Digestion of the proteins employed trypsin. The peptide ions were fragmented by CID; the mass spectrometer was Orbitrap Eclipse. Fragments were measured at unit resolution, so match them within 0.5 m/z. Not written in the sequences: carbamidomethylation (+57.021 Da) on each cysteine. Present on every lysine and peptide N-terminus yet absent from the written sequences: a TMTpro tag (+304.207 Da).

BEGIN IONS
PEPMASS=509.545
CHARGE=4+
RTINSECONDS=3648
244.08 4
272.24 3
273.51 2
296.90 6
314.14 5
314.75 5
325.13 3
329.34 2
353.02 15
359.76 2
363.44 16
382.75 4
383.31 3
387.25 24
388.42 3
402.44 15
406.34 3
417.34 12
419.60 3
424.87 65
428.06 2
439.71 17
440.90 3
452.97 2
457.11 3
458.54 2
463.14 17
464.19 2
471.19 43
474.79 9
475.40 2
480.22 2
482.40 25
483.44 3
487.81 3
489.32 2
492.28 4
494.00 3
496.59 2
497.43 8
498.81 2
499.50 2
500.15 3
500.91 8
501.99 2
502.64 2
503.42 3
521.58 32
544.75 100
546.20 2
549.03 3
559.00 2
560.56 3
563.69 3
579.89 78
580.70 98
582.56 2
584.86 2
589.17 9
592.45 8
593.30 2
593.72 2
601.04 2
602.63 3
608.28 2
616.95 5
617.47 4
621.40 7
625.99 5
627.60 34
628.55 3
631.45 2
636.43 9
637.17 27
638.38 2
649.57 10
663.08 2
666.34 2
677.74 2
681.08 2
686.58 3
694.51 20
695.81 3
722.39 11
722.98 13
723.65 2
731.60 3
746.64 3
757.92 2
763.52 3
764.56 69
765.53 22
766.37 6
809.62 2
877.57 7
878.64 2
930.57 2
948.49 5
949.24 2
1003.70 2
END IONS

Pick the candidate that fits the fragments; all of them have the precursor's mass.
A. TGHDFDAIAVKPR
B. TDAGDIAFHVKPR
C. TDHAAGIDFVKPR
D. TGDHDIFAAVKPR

Option B.

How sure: 99%
Fragment annotation: 272.24 [y2], 353.02 [y3^2+], 402.44 [y4^2+], 471.19 [y5^2+], 544.75 [y6^2+], 363.44 [y6^3+], 579.89 [y7^2+], 387.25 [y7^3+], 636.43 [y8^2+], 424.87 [y8^3+], 463.14 [y9^3+], 722.39 [y10^2+], 482.40 [y10^3+], 406.34 [b1], 521.58 [b2], 592.45 [b3], 649.57 [b4], 764.56 [b5], 877.57 [b6], 439.71 [b6^2+], 474.79 [b7^2+], 589.17 [b11^3+], 593.30 [b3 isotope], 765.53 [b5 isotope], 878.64 [b6 isotope]